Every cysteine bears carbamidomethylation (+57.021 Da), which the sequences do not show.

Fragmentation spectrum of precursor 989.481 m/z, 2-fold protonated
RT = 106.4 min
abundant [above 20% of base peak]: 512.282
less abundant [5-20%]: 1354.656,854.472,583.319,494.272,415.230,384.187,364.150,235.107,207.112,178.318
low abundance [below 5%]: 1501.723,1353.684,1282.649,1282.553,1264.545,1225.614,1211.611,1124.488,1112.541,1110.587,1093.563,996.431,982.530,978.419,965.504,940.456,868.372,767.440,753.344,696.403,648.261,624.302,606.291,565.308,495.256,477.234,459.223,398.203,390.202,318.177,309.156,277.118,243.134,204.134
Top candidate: SFELFEDQQSALAPPNGK - 99%
PTMs: none | Theoretical neutral mass: 1976.9480 Da | Share of listed intensity explained: 88% | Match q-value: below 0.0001 | Neutral mass: 1976.947 Da | Residues whose order the peaks leave open: S1-F2, G17-K18
Interpreted peaks: y2 +GK at 204.13 | y3 +N at 318.18 | y4 +P at 415.23 | y5 +P at 512.28 | y6 +A at 583.32 | y7 +L at 696.40 | y8 +A at 767.44 | y9 +S at 854.47 | y10 +Q at 982.53 | y11 +Q at 1110.59 | y12 +D at 1225.61 | y13 +E at 1354.66 | y14 +F at 1501.72 | b2 +SF at 235.11 | b3 +E at 364.15 | b4 +L at 477.23 | b5 +F at 624.30 | b6 +E at 753.34 | b7 +D at 868.37 | b8 +Q at 996.43 | b9 +Q at 1124.49 | b11 +SA at 1282.55 | y4-NH3 at 398.20 | y5-NH3 at 495.26 | y10-NH3 at 965.50 | y11-NH3 at 1093.56 | b4-H2O at 459.22 | b5-H2O at 606.29 | b8-H2O at 978.42 | b11-H2O at 1264.55 | a2 at 207.11 | int. EL at 243.13 | int. FE at 277.12 | int. PPN at 309.16 | int. FEL at 390.20

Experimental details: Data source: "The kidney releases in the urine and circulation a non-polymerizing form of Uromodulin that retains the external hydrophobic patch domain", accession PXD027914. Experimental condition: organism: Homo sapiens; method: Orbitrap Fusion Lumos, trypsin digest, EThcD. The peptides come from proteins digested with trypsin. MS2 fragmentation method: HCD.